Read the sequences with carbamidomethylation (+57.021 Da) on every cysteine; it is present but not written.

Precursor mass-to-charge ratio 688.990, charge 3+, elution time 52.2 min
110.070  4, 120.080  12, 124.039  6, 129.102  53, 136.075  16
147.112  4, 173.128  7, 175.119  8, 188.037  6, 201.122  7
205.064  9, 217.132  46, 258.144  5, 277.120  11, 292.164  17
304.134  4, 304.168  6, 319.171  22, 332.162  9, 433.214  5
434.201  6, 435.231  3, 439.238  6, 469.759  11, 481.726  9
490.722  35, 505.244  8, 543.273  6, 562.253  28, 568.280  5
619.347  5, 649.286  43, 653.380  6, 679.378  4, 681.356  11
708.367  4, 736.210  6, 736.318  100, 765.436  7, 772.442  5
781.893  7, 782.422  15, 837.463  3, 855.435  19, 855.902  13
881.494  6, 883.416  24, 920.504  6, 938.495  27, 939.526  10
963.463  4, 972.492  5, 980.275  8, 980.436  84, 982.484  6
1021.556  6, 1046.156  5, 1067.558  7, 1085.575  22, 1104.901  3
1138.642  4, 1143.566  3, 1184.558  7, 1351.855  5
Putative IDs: {"YKFEITVGM(+15.99)PFSSGADGSR": 0.99}
Modified residues: oxidation on M9
Elemental formula: C91H137N23O30S
From protein: Wolframin (WFS1, O76024)
Organism: Homo sapiens
Precursor neutral mass: 2063.948 Da
Residues whose order the peaks leave open: Y1-K2, P10-F11, G17-S18
Annotated peaks:
175.119 y1 +R
319.171 y3 +GS
434.201 y4 +D
505.244 y5 +A
562.253 y6 +G
649.286 y7 +S
736.318 y8 +S
980.436 y10 +PF
490.722 y10++
292.164 b2 +YK
439.238 b3 +F
568.280 b4 +E
681.356 b5 +I
782.422 b6 +T
881.494 b7 +V
938.495 b8 +G
469.759 b8++
543.273 b9++ +M(+15.99)
481.726 y10-H2O++
920.504 b8-H2O
173.128 int. TV-CO
201.122 int. TV
205.064 int. GM(+15.99)
258.144 int. TVG
277.120 int. FE
304.134 int. VGM(+15.99)
332.162 int. PFS
120.080 immonium F
136.075 immonium Y

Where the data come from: Origin (species): Homo sapiens. The protease here was trypsin. Method used for fragmentation: HCD.